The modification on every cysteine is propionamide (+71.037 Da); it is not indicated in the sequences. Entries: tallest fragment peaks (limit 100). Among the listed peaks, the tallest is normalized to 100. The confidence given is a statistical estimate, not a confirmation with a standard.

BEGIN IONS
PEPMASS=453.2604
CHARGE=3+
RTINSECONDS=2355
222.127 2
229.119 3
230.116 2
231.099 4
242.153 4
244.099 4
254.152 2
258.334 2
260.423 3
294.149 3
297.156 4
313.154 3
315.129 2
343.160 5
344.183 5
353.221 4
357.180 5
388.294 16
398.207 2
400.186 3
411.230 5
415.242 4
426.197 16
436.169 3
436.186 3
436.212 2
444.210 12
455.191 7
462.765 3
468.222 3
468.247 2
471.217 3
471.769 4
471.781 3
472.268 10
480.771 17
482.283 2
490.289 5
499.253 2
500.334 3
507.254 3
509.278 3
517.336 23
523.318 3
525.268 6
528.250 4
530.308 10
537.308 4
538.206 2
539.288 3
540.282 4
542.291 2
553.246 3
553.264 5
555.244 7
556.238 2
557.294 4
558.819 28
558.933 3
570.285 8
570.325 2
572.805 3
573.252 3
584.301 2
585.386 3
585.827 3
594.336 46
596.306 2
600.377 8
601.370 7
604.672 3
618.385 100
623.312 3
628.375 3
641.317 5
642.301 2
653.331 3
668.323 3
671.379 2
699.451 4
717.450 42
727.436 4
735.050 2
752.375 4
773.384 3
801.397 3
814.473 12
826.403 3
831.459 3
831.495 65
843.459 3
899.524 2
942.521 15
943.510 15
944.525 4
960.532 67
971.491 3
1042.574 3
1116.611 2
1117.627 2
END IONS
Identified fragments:
388.294 → y3 +LKK
517.336 → y4 +E
618.385 → y5 +T
717.450 → y6 +V
831.495 → y7 +N
960.532 → y8 +E
480.771 → y8(2+)
530.308 → y9(2+) +V
558.819 → y10(2+) +G
594.336 → y11(2+) +A
242.153 → b3 +GLA
641.317 → b7
600.377 → y5-18
699.451 → y6-18
814.473 → y7-17
942.521 → y8-18
943.510 → y8-17
471.769 → y8-18(2+)
1042.574 → y9-17
585.827 → y11-17(2+)
509.278 → b6-18
623.312 → b7-18
229.119 → int VE
231.099 → int TE
343.160 → int VEN
344.183 → int TEL
357.180 → int AGVE
400.186 → int GVEN
444.210 → int ENVT
Leading candidate: GLAGVENVTELKK, 99%
Mods: none | Theoretical neutral mass: 1356.7613 Da | Explained intensity: 68% | Bonds covered: 9 of 12 | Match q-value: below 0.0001 | Order not fixed by the main ion series: G1-L2, L11-K13

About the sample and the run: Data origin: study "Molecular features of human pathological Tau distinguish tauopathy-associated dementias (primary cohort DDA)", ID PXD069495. Species: Homo sapiens. Recorded for this sample: material: cerebral cortex; clinical group: chronic traumatic encephalopathy; extract: sarkosyl-insoluble fraction. Protease: trypsin. MS instrument: timsTOF Pro.